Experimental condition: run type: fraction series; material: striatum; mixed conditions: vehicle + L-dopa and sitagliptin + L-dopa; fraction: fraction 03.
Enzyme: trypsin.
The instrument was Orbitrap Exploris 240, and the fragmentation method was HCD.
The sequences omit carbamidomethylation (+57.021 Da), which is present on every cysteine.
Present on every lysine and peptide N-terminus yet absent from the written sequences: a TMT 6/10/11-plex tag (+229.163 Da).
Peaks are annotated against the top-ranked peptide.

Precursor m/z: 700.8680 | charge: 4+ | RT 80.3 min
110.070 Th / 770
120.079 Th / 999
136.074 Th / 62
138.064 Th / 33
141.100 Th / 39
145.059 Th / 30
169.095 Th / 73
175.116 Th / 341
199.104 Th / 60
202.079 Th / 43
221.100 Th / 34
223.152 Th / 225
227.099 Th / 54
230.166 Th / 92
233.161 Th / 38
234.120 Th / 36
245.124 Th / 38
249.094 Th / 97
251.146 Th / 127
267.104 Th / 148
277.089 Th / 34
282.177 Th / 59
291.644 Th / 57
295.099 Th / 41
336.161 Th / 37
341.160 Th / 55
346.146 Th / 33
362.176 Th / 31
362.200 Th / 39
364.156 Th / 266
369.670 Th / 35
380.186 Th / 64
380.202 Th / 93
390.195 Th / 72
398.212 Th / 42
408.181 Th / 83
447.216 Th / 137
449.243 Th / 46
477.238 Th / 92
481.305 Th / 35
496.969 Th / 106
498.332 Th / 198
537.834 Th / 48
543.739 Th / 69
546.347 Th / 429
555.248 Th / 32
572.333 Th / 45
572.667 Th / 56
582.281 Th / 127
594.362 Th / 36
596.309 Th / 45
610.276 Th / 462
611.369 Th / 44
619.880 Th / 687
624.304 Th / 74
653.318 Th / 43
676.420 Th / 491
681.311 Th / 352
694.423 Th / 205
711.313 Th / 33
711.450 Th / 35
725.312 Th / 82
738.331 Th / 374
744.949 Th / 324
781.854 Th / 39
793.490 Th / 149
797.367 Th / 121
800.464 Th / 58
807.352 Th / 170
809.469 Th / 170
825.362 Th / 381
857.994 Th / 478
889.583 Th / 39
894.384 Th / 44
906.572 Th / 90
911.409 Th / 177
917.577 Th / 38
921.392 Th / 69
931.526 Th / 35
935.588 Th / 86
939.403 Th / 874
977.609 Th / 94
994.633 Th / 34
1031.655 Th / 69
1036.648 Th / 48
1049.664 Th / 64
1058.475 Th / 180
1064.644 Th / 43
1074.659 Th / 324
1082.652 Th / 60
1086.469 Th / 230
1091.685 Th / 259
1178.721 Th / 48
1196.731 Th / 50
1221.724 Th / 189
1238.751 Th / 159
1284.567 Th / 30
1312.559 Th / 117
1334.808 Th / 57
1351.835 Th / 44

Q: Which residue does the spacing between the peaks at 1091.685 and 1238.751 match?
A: Subtraction gives 147.066, which matches the residue mass of phenylalanine (F) (147.068).

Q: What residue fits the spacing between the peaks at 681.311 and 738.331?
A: Here the gap is 57.020, a match for glycine (G) with its residue mass of 57.021.

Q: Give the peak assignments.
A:
175.116 → y1
498.332 → y4
711.450 → y6
994.633 → y9
1091.685 → y10
546.347 → y10^2
1238.751 → y11
619.880 → y11^2
1351.835 → y12
676.420 → y12^2
744.949 → y13^2
496.969 → y13^3
809.469 → y14^2
857.994 → y15^2
572.333 → y15^3
931.526 → y16^2
390.195 → b1
447.216 → b2
610.276 → b3
681.311 → b4
738.331 → b5
825.362 → b6
939.403 → b7
1086.469 → b8
1312.559 → b10
725.312 → b11^2
781.854 → b12^2
481.305 → y4-17
694.423 → y6-17
793.490 → y7-17
906.572 → y8-17
977.609 → y9-17
1074.659 → y10-17
537.834 → y10-17^2
1221.724 → y11-17
611.369 → y11-17^2
1334.808 → y12-17
800.464 → y14-18^2
807.352 → b6-18
921.392 → b7-18
362.200 → a1
582.281 → a3
653.318 → a4
797.367 → a6
911.409 → a7
1058.475 → a8
1284.567 → a10
141.100 → internal PA-28
145.059 → internal GS
169.095 → internal PA
199.104 → internal PE-28
202.079 → internal SN
223.152 → internal HI-28
227.099 → internal PE
245.124 → internal FP
249.094 → internal EH-18
251.146 → internal HI
267.104 → internal EH
282.177 → internal PAL
346.146 → internal PEH-18
362.176 → internal EHI-18
364.156 → internal PEH
380.186 → internal EHI
398.212 → internal HIF
477.238 → internal PEHI
594.362 → internal PALVGR
624.304 → internal PEHIF
110.070 → H immonium
120.079 → F immonium
136.074 → Y immonium
230.166 → intact tag
572.667 → y15^3 13C

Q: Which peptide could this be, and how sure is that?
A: CGYAGSNFPEHIFPALVGRPIIR
Assignment confidence: 99%

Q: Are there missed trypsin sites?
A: There are none.